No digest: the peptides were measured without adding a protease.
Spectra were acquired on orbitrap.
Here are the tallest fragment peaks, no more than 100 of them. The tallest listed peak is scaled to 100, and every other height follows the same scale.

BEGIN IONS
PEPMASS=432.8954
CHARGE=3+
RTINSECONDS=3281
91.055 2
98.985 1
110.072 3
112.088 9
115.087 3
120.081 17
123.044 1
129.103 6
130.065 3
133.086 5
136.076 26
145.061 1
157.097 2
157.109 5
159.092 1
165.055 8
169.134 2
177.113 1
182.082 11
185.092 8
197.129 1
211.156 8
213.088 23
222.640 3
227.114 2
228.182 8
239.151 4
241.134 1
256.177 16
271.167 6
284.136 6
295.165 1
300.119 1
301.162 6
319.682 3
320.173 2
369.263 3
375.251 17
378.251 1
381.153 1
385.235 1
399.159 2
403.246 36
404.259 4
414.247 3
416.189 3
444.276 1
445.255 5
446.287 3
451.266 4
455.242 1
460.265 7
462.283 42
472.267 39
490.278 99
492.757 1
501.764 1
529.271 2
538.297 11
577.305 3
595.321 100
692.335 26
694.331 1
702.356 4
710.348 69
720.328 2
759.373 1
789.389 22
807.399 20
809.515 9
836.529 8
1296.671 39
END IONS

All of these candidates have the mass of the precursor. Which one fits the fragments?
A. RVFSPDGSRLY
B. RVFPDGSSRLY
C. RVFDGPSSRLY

Answer: A

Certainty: 99%
Peaks accounted for: y1 182.082, y2 295.165, y3 451.266, y4 538.297, y5 595.321, y6 710.348, y7 807.399, b2 256.177, b3 403.246, b4 490.278, b6 702.356, b7 759.373, b9^2 501.764, y5-18 577.305, y6-18 692.335, y7-18 789.389, b2-17 239.151, b3-18 385.235, b4-18 472.267, b9-18^2 492.757, a2 228.182, a3 375.251, a4 462.283, parent 1296.671, int(GS) 145.061, int(SP-28) 157.097, int(SP) 185.092, int(PD) 213.088, int(SPD) 300.119, int(GSR) 301.162, int(GSRL) 414.247, int(DGSR) 416.189, R-17 immonium 112.088, F immonium 120.081, Y immonium 136.076